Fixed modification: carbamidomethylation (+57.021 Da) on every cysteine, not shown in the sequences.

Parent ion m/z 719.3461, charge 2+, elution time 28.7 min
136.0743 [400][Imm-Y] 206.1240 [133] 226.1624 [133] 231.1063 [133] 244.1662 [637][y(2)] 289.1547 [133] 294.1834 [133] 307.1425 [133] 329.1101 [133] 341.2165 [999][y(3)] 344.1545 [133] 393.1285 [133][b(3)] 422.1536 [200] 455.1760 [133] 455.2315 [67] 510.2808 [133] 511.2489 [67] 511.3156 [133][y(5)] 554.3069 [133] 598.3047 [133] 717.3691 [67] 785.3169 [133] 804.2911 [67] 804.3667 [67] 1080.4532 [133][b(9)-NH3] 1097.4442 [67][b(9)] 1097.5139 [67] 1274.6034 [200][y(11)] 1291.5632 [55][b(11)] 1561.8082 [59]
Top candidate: YDNCFNLGIPPK (90%)
Modifications: only the fixed ones
Elemental formula: C65H96N16O19S
Explained intensity: 54%
Bond coverage: 6 of 11
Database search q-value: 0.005
Protein match: Alpha-galactosidase (LOC101512744, A0A1S2YCK4)
Position in protein: 188-199
Organism: Cicer arietinum
Measured neutral mass: 1436.678 Da
Order not fixed by the main ion series: D2-N3, C4-L7, G8-I9

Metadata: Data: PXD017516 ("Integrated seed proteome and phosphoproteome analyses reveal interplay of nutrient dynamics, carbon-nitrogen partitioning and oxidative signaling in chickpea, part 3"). Species: Cicer arietinum. Phosphoproteome study of chickpea seeds across three sequential developmental phases (nutrient synthesis, accumulation and utilization), spanning the photoheterotrophic developing seed to mature and germinating seeds. TiO2-enriched phosphopeptides from each phase were analysed in triplicate. Enzyme used for proteolysis: trypsin. The instrument in this experiment was TripleTOF 6600.